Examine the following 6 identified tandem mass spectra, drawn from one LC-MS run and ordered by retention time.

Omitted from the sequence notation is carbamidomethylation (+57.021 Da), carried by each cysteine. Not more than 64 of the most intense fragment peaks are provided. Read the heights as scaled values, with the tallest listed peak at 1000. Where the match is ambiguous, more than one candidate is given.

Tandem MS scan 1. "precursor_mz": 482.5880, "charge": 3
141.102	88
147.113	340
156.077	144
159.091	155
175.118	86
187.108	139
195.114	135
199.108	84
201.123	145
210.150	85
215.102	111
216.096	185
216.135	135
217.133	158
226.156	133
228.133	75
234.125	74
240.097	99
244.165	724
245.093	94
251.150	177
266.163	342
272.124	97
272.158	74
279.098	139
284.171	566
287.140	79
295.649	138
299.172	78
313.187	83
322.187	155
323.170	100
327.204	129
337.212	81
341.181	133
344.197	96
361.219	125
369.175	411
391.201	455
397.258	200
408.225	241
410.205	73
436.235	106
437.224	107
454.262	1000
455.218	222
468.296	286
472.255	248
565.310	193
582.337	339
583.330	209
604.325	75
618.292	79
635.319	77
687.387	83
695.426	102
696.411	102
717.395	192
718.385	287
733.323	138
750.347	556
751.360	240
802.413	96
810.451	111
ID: KSQQYDLNALHK picked at isotope +1
Assignment confidence: 90%
Theoretical neutral mass: 1443.7470 Da
Order taken from the database: K1-S2
Assignments:
147.113: y1
284.171: y2
397.258: y3
468.296: y4
582.337: y5
695.426: y6
810.451: y7
216.135: b2
344.197: b3
472.255: b4
635.319: b5
750.347: b6
266.163: y2-18
565.310: y5-17
199.108: b2-17
618.292: b5-17
733.323: b6-17
299.172: int. LNA
322.187: int. ALH
436.235: int. NALH

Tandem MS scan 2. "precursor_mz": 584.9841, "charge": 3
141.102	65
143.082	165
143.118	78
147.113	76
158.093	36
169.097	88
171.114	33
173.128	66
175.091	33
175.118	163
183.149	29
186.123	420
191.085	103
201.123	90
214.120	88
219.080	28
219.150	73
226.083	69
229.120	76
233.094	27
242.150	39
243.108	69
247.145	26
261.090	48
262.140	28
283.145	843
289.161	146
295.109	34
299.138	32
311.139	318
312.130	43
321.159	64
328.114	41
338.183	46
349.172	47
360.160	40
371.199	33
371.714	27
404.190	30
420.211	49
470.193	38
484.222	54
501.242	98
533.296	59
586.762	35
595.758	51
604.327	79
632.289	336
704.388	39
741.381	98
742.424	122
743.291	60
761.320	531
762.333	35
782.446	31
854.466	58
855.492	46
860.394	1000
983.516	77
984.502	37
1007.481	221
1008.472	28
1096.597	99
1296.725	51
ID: NVNQSLLELHALASDK picked at isotope +1
Assignment confidence: 98%
Theoretical neutral mass: 1750.9214 Da
Order taken from the database: N1-V2, N3-Q4, S5-L6
Assignments:
147.113: y1
262.140: y2
349.172: y3
175.091: y3^2
420.211: y4
533.296: y5
604.327: y6
741.381: y7
371.199: y7^2
854.466: y8
983.516: y9
1096.597: y10
1296.725: y12
214.120: b2
704.388: y13-17^2
311.139: b3-17
186.123: a2

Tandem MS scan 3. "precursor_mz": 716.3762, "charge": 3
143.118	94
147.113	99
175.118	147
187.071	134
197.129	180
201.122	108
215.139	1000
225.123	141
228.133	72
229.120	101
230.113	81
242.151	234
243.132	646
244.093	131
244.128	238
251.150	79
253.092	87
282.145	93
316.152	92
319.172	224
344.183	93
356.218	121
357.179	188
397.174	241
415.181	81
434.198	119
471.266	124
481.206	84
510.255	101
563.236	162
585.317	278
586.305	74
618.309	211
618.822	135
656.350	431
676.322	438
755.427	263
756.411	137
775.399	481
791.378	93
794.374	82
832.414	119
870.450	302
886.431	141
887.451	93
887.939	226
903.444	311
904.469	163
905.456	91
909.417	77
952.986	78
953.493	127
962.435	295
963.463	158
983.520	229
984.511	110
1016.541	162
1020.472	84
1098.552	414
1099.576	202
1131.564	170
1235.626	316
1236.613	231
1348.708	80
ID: EIIQDVTLHDLDVANARPQ
Assignment confidence: 99%
Theoretical neutral mass: 2146.1018 Da
Termini: one end was not made by the enzyme
Order taken from the database: E1-I2, D5-T7, A16-R17, P18-Q19
Assignments:
244.128: y2
471.266: y4
585.317: y5
656.350: y6
755.427: y7
870.450: y8
983.520: y9
1098.552: y10
1235.626: y11
618.309: y11^2
1348.708: y12
832.414: y15^2
952.986: y17^2
243.132: b2
356.218: b3
887.451: y16-18^2
887.939: y16-17^2
225.123: b2-18
215.139: a2
201.122: int. VT
229.120: int. DL
242.151: int. IQ
244.093: int. QD
251.150: int. LH
253.092: int. HD
316.152: int. DVT
357.179: int. IQD
481.206: int. HDLD
953.493: y17^2 iso1

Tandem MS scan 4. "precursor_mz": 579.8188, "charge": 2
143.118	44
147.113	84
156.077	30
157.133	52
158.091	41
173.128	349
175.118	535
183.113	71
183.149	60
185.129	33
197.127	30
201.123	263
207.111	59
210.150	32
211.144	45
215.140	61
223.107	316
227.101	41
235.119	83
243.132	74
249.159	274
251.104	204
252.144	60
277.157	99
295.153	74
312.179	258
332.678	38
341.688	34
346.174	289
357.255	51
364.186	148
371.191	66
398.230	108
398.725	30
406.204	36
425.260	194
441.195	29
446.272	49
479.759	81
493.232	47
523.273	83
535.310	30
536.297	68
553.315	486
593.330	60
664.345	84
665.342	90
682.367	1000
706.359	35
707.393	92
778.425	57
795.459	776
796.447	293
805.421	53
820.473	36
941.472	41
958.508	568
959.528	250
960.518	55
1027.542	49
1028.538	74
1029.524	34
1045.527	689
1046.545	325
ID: ISYLEQIHR
Assignment confidence: 99%
Theoretical neutral mass: 1157.6193 Da
Termini: one end was not made by the enzyme
Order taken from the database: none
Assignments:
175.118: y1
312.179: y2
425.260: y3
553.315: y4
682.367: y5
341.688: y5^2
795.459: y6
398.230: y6^2
958.508: y7
479.759: y7^2
1045.527: y8
523.273: y8^2
201.123: b2
364.186: b3
158.091: y1-17
295.153: y2-17
535.310: y4-18
536.297: y4-17
664.345: y5-18
665.342: y5-17
332.678: y5-18^2
778.425: y6-17
941.472: y7-17
1027.542: y8-18
183.113: b2-18
346.174: b3-18
173.128: a2
215.140: int. LE-28
223.107: int. SY-28
243.132: int. LE
249.159: int. YL-28
251.104: int. SY
277.157: int. YL
371.191: int. LEQ
493.232: int. SYLE

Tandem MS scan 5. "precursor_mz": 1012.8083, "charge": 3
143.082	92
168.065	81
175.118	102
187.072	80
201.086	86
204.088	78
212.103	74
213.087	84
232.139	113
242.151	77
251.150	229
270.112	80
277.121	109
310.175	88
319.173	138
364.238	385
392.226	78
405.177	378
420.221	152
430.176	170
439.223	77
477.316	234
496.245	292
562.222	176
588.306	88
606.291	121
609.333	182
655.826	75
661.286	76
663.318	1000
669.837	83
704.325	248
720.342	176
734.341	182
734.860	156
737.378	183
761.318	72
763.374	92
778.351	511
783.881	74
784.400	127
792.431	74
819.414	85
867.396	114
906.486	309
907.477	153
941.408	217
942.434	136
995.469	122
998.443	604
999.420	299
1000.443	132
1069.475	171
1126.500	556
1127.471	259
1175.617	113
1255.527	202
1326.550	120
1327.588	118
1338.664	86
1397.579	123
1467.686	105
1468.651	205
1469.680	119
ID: IHLLPSMNPDGYEVAAAEGAGYN(deam)GWTSGR picked at isotope +2
Assignment confidence: 90%
Theoretical neutral mass: 3033.3927 Da
Order taken from the database: I1-H2, P5-M7, P9-G11
Assignments:
175.118: y1
232.139: y2
319.173: y3
420.221: y4
606.291: y5
663.318: y6
778.351: y7
941.408: y8
998.443: y9
1069.475: y10
1126.500: y11
1255.527: y12
1326.550: y13
1468.651: y15
251.150: b2
364.238: b3
477.316: b4
792.431: b7
906.486: b8
588.306: b11^2
1338.664: b12
669.837: b12^2
1467.686: b13
734.341: b13^2
783.881: b14^2
819.414: b15^2
761.318: y7-17
1327.588: y26-17^2
143.082: int. AA
187.072: int. EG
201.086: int. AE
212.103: int. NP
213.087: int. PD
242.151: int. VAA
430.176: int. PSMN
661.286: int. PDGYEV

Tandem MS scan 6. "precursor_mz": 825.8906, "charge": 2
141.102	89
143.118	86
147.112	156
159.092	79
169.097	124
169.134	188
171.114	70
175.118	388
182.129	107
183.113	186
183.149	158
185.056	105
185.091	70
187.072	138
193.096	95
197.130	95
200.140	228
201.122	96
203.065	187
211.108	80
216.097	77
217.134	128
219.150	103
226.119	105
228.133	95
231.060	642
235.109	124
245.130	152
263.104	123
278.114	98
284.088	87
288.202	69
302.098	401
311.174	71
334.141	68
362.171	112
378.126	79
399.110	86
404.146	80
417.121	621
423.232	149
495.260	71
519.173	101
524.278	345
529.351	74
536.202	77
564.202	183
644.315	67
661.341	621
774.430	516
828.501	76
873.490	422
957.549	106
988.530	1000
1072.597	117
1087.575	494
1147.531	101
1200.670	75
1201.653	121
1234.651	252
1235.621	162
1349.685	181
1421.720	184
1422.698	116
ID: DDADFVDVLHTFTR
Assignment confidence: 99%
Theoretical neutral mass: 1649.7686 Da
Termini: one end was not made by the enzyme
Order taken from the database: F12-T13
Assignments:
175.118: y1
423.232: y3
524.278: y4
661.341: y5
774.430: y6
873.490: y7
988.530: y8
1087.575: y9
1234.651: y10
1349.685: y11
231.060: b2
302.098: b3
417.121: b4
564.202: b5
644.315: y5-17
284.088: b3-18
399.110: b4-18
203.065: a2
187.072: int. DA
235.109: int. DF-28
263.104: int. DF
362.171: int. DFV

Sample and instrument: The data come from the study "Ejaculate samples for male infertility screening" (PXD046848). The analysed material came from Homo sapiens. The study compares the proteome of whole ejaculate with the proteomes of seminal plasma and spermatozoa separated from the same ejaculate. The aim is to judge whether ejaculate can serve as a simple specimen for protein markers of male fertility. Semen came from three healthy normozoospermic fertile donors; each fraction was measured by label-free shotgun proteomics with technical replicate injections. Sample details: material: whole ejaculate; clinical group: healthy normozoospermic fertile. The protease here was trypsin. Spectra were acquired on Q Exactive HF.